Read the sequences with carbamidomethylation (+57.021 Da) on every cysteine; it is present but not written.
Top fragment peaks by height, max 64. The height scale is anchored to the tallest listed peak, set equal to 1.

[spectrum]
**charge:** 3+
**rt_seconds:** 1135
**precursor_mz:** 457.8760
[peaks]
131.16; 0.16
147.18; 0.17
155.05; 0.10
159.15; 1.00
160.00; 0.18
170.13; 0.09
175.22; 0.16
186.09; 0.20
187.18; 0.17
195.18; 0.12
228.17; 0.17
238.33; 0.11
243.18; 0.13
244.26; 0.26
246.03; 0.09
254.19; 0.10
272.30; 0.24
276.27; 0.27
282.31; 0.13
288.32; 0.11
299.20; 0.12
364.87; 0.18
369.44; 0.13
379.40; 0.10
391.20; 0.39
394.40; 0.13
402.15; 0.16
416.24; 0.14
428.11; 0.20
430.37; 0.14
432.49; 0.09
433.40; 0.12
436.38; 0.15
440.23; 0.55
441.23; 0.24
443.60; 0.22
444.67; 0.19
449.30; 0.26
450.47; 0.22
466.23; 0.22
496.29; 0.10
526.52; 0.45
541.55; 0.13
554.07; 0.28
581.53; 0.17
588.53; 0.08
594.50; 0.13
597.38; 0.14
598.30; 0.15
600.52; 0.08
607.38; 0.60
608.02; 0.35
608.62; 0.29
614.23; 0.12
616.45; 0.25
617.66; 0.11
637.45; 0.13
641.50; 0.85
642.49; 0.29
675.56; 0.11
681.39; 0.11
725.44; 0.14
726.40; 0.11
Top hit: SAETEKEM[Oxidation]ATMK, more likely than not; alternatively SAETEKEMATM[Oxidation]K, less likely
Identified fragments for the leading candidate: b2 (159.15), y10++ (607.38), y1 (147.18), y5 (597.38), y3 or b7-H2O++ (379.40)

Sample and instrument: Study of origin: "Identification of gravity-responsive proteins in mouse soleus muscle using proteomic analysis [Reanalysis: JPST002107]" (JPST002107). The sample originates from Mus musculus. enzyme=trypsin. Fragmentation by CID; spectra measured on LTQ Orbitrap Elite. Expect fragment mass errors of up to 0.5 m/z.